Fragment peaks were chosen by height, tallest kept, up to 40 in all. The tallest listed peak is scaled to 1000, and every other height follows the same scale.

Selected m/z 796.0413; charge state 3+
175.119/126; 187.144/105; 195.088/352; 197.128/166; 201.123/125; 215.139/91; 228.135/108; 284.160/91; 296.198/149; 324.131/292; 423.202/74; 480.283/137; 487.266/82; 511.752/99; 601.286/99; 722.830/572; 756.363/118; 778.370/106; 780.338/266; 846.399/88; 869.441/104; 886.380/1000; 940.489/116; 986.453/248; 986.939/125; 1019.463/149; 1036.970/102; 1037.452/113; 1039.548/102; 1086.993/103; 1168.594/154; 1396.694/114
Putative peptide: ITVTTVPDN(+0.98)GGEEREPNNTADR - 90%
Modified residues: deamidation on N9
Error: -1.0 ppm
Intensity explained: 54%
From protein: Uncharacterized protein (MXAN_4912, Q1D2Q4)
Measured neutral mass: 2385.102 Da
Labelled peaks:
y16++: 886.380
y13++: 722.830
y14++: 780.338
y18++: 986.453
b2-H2O: 197.128
b3-H2O: 296.198
y1: 175.119
internal TV: 201.123
a2: 187.144
y19++: 1036.970
y10++: 601.286
b2: 215.139

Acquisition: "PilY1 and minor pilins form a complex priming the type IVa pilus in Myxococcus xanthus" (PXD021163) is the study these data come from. Source species: Myxococcus xanthus DK 1622. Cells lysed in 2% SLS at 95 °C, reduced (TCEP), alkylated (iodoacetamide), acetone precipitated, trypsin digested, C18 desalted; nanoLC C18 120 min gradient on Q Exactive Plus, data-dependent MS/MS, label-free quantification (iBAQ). Conditions of this sample: strain: DK1622 derivative. Digestion: trypsin.